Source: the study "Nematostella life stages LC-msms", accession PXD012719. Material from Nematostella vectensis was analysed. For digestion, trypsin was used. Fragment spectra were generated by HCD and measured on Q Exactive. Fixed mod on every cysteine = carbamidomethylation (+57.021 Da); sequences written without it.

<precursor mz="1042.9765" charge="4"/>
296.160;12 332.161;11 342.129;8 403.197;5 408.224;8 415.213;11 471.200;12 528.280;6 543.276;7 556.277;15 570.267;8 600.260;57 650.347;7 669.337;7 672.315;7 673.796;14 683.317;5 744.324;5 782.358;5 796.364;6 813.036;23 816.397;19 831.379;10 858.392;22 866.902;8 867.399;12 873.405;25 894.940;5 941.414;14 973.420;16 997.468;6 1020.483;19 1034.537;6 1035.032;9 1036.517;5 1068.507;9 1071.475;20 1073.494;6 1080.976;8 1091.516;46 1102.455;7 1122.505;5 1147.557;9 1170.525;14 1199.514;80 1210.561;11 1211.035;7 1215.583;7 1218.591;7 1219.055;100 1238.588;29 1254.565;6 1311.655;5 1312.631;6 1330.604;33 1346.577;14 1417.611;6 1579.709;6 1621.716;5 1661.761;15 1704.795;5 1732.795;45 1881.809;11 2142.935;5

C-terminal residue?
Lysine (K)

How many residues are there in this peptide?
Residues: 36.

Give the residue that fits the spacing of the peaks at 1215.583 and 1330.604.
The observed gap, 115.021, agrees with the residue mass of aspartate (D), 115.027.

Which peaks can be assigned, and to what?
y3 at 415.213 | y4 at 543.276 | y5 at 672.315 | y6 at 858.392 | y7 at 973.420 | y8 at 1102.455 | y9 at 1199.514 | y9 2+ at 600.260 | y10 at 1346.577 | y10 2+ at 673.796 | y11 at 1417.611 | y13 at 1621.716 | y15 at 1881.809 | y15 2+ at 941.414 | y17 2+ at 1071.475 | y19 2+ at 1170.525 | y20 2+ at 1219.055 | y20 3+ at 813.036 | y21 2+ at 1254.565 | y29 2+ at 1704.795 | b9 at 997.468 | b10 at 1068.507 | b11 at 1215.583 | b12 at 1330.604 | b15 at 1661.761 | b15 2+ at 831.379 | b16 at 1732.795 | b16 2+ at 866.902 | b7-NH3 at 744.324 | int(PPT) at 296.160 | int(PYA) at 332.161 | int(PED) at 342.129 | int(PYAA) at 403.197 | int(HAFD) at 471.200 | int(PPTPY) at 556.277 | int(PYGFAF) at 683.317 | b16 2+ isotope at 867.399

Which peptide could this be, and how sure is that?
{"GNDEVFVVHAFDPYAAPPTPYPYGFAFPEDWEQHMK": "firm, 99%"}

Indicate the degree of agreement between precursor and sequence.
Against the calculated m/z of 1042.9767, the error is -0.2 ppm.